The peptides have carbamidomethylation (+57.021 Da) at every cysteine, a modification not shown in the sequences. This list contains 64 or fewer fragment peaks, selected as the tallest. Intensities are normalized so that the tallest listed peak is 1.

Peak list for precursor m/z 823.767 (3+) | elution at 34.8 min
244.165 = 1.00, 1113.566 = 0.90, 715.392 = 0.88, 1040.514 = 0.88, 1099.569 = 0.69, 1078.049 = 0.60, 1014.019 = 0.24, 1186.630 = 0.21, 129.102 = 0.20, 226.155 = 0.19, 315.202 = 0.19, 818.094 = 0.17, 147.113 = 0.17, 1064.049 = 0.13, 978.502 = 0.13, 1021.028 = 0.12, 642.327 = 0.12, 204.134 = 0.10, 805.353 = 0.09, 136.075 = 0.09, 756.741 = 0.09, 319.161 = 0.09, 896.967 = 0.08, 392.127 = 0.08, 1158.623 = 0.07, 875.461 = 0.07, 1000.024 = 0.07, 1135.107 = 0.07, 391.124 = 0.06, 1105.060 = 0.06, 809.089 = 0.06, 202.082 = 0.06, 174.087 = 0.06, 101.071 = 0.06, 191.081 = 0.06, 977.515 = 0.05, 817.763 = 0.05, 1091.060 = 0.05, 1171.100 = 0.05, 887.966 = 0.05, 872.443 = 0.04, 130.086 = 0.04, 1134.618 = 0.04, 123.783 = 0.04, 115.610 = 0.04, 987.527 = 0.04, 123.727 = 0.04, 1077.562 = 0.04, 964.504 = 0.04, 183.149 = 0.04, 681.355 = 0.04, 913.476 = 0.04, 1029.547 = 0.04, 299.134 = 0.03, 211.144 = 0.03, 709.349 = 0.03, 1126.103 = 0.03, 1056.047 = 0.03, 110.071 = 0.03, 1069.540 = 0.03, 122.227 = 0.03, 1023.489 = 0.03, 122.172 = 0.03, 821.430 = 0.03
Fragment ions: 147.113 y1 +K | 244.165 y2 +P | 315.202 y3 +A | 875.461 y8 | 715.392 y13 2+ | 821.430 y15 2+ +PD | 1029.547 y18 2+ +PYR | 1134.618 y20 2+ +PL | 756.741 y20 3+ | 202.082 b2 +NS | 299.134 b3 +P | 1040.514 b9 | 642.327 b11 2+ +SR | 896.967 b16 2+ | 978.502 b17 2+ +Y | 1014.019 b18 2+ +A | 1078.049 b19 2+ +Q | 1113.566 b20 2+ +A | 129.102 y1-H2O | 130.086 y1-NH3 | 226.155 y2-H2O | 1021.028 y18-NH3 2+ | 1077.562 y19-NH3 2+ | 1126.103 y20-NH3 2+ | 1023.489 b9-NH3 | 887.966 b16-H2O 2+ | 1069.540 b19-NH3 2+ | 1105.060 b20-NH3 2+ | 174.087 a2 | 817.763 p-H2O 3+ | 818.094 p-NH3 3+ | 183.149 internal-PL-CO | 211.144 internal-PL | 101.071 immonium Q | 136.075 immonium Y
Plausible peptides:
- NSPLPYRPDSRPLTPTYAQAPK	99%
PTMs: none
Elemental formula: C111H173N31O33
Monoisotopic mass: 2468.2812 Da
Explained intensity: 74%
Species: Homo sapiens
Neutral mass: 2468.279 Da

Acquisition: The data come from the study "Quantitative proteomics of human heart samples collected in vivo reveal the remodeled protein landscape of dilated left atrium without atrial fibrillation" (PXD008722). This sample is of Homo sapiens origin. Recorded for this sample: material: right atrium biopsy; clinical group: mitral valve regurgitation; fraction: 3. Digestion: trypsin. Mass spectrometer: Q Exactive. Fragmentation method: HCD.